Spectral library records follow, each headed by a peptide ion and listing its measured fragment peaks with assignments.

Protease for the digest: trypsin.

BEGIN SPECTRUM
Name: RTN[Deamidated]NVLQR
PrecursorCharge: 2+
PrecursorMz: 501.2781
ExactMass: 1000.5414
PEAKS
* peak 70.065 / 19
* peak 72.081 / 5 imm. V
* peak 84.045 / 5 imm. Q-NH3
* peak 84.081 / 12
* peak 86.096 / 46 imm. L/I
* peak 92.393 / 1
* peak 101.071 / 11 imm. Q
* peak 101.107 / 1
* peak 102.055 / 1
* peak 110.071 / 2
* peak 112.087 / 12 imm. R-NH3
* peak 115.087 / 5
* peak 116.071 / 5
* peak 120.081 / 6
* peak 129.102 / 23
* peak 129.112 / 2 a1
* peak 130.086 / 8
* peak 131.117 / 2
* peak 140.082 / 2
* peak 141.103 / 7
* peak 147.113 / 26
* peak 154.061 / 1
* peak 155.082 / 2
* peak 157.108 / 10 y1-H2O
* peak 158.092 / 7 y1-NH3
* peak 175.119 / 48 y1
* peak 186.123 / 2
* peak 195.077 / 1
* peak 199.107 / 2
* peak 213.134 / 2
* peak 214.129 / 6
* peak 214.166 / 1
* peak 215.139 / 9
* peak 225.124 / 1
* peak 226.119 / 1
* peak 230.161 / 5 a2
* peak 241.129 / 2 b2-NH3
* peak 242.150 / 8 int(LQ)
* peak 242.187 / 6
* peak 243.134 / 48
* peak 249.123 / 5
* peak 252.096 / 1
* peak 258.156 / 20 b2
* peak 259.140 / 4
* peak 260.197 / 75
* peak 267.116 / 5
* peak 268.140 / 4
* peak 269.124 / 5
* peak 275.183 / 1
* peak 276.166 / 23
* peak 280.139 / 1
* peak 284.171 / 2
* peak 286.151 / 12 y2-NH3
* peak 301.197 / 11
* peak 303.177 / 2 y2
* peak 329.154 / 5
* peak 350.192 / 1 b6 2+
* peak 355.174 / 2 b3-H2O
* peak 356.155 / 10 b3-NH3
* peak 356.219 / 4
* peak 371.230 / 8
* peak 373.183 / 100 b3
* peak 382.208 / 4
* peak 389.239 / 6
* peak 399.232 / 5 y3-NH3
* peak 412.165 / 2
* peak 416.260 / 4 y3
* peak 423.169 / 4
* peak 470.260 / 1
* peak 471.255 / 1
* peak 472.256 / 2
* peak 479.268 / 10
* peak 479.764 / 2
* peak 483.760 / 2
* peak 484.314 / 2
* peak 484.756 / 1
* peak 487.228 / 10 b4
* peak 492.275 / 14 p-H2O 2+
* peak 492.766 / 61 p-NH3 2+
* peak 515.329 / 4 y4
* peak 537.753 / 1
* peak 558.298 / 5 a5
* peak 559.274 / 7
* peak 569.268 / 2 b5-NH3
* peak 586.294 / 18 b5
* peak 612.350 / 8 y5-NH3
* peak 629.372 / 84 y5
* peak 631.369 / 3
* peak 655.354 / 2
* peak 671.381 / 5 a6
* peak 682.358 / 2 b6-NH3
* peak 698.393 / 7
* peak 699.381 / 16 b6
* peak 726.388 / 2
* peak 727.385 / 3
* peak 744.402 / 19 y6
* peak 799.441 / 4 a7
* peak 827.439 / 10 b7
* peak 845.442 / 10 y7
* peak 942.503 / 2
END SPECTRUM
Conf.: 99%

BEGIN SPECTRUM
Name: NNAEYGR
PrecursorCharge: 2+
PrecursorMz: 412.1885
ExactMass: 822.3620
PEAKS
* peak 86.104 / 14
* peak 88.041 / 11
* peak 102.054 / 10 imm. E
* peak 184.070 / 32
* peak 195.042 / 17
* peak 195.129 / 9
* peak 196.074 / 10
* peak 201.084 / 13
* peak 212.069 / 29 b2-NH3
* peak 221.058 / 10
* peak 229.087 / 36
* peak 232.139 / 35 y2
* peak 251.100 / 71
* peak 266.076 / 22
* peak 279.094 / 28
* peak 283.109 / 10
* peak 298.090 / 9
* peak 300.128 / 18 b3
* peak 367.132 / 17
* peak 376.032 / 11
* peak 378.065 / 9
* peak 384.146 / 10
* peak 394.032 / 9
* peak 395.106 / 9
* peak 395.163 / 15
* peak 395.199 / 94 y3
* peak 395.224 / 27
* peak 429.175 / 12 b4
* peak 506.239 / 40 y4-H2O
* peak 524.221 / 17
* peak 524.240 / 57 y4
* peak 524.259 / 38
* peak 524.276 / 20
* peak 534.216 / 10
* peak 547.286 / 11
* peak 595.283 / 100 y5
* peak 595.310 / 57
* peak 596.302 / 12
* peak 605.258 / 16
* peak 674.299 / 12
* peak 692.306 / 20 y6-NH3
* peak 702.289 / 51
* peak 709.330 / 11 y6
* peak 719.311 / 30
* peak 771.294 / 11
* peak 806.350 / 28
* peak 823.378 / 36
* peak 1510.819 / 19
END SPECTRUM
Conf.: 99%

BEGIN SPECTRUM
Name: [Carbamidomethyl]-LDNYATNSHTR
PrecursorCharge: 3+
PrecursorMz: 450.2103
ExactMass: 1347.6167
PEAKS
* peak 86.099 / 3 imm. L/I
* peak 87.056 / 2 imm. N
* peak 98.098 / 4
* peak 136.076 / 7 imm. Y
* peak 143.117 / 49 a1
* peak 175.118 / 4 y1
* peak 185.053 / 2
* peak 185.126 / 2
* peak 198.122 / 3
* peak 202.081 / 2 int(NS)
* peak 207.112 / 3 int(YA-CO)
* peak 212.066 / 2
* peak 213.047 / 2
* peak 213.122 / 3
* peak 214.152 / 3
* peak 230.075 / 16 int(DN)
* peak 233.089 / 2
* peak 235.105 / 2 int(YA)
* peak 241.117 / 4
* peak 242.074 / 2
* peak 250.116 / 14 int(NY-CO)
* peak 250.631 / 1 y4 2+
* peak 258.143 / 10 a2
* peak 261.085 / 2
* peak 276.165 / 9 y2
* peak 278.111 / 6 int(NY)
* peak 286.139 / 18 b2
* peak 330.106 / 2
* peak 348.119 / 4
* peak 349.150 / 3 int(NYA)
* peak 355.162 / 4
* peak 360.114 / 1
* peak 365.144 / 2
* peak 376.114 / 3
* peak 393.139 / 8 int(DNY)
* peak 398.219 / 4
* peak 400.179 / 8 b3
* peak 413.226 / 10 y3
* peak 417.134 / 1
* peak 419.152 / 2
* peak 464.175 / 2 int(DNYA)
* peak 482.247 / 2 y4-H2O
* peak 500.254 / 17 y4
* peak 501.269 / 2
* peak 518.228 / 1
* peak 523.244 / 2 y9-H2O 2+
* peak 535.254 / 2 a4
* peak 563.242 / 7 b4
* peak 572.244 / 4
* peak 580.756 / 4 y10-H2O 2+
* peak 597.272 / 3 y5-NH3
* peak 597.291 / 1
* peak 614.301 / 29 y5
* peak 624.297 / 1
* peak 634.282 / 2 b5
* peak 697.337 / 7 y6-H2O
* peak 698.321 / 7 y6-NH3
* peak 715.317 / 4
* peak 715.349 / 59 y6
* peak 716.378 / 1
* peak 725.328 / 1
* peak 751.345 / 1
* peak 768.370 / 3
* peak 768.375 / 4 y7-H2O
* peak 768.396 / 2
* peak 769.340 / 2
* peak 769.368 / 4 y7-NH3
* peak 786.354 / 9
* peak 786.382 / 15
* peak 786.385 / 51 y7
* peak 787.413 / 2
* peak 796.347 / 2
* peak 796.377 / 2
* peak 899.516 / 2
* peak 899.557 / 1
* peak 914.419 / 2
* peak 931.433 / 5 y8-H2O
* peak 949.417 / 2
* peak 949.443 / 6
* peak 949.448 / 15 y8
* peak 949.474 / 4
* peak 959.429 / 3
* peak 959.433 / 2
* peak 1029.450 / 3
* peak 1046.473 / 7 y9-NH3
* peak 1063.494 / 28 y9
* peak 1074.464 / 3
* peak 1155.478 / 2
* peak 1161.500 / 11 y10-NH3
* peak 1172.499 / 3
* peak 1173.484 / 2
* peak 1178.518 / 42 y10
* peak 1189.495 / 7
* peak 1190.522 / 8
* peak 1230.519 / 2
* peak 1268.564 / 4
* peak 1286.581 / 3
* peak 1303.602 / 11
* peak 1330.617 / 12
* peak 1348.619 / 100 p
END SPECTRUM
Conf.: 85%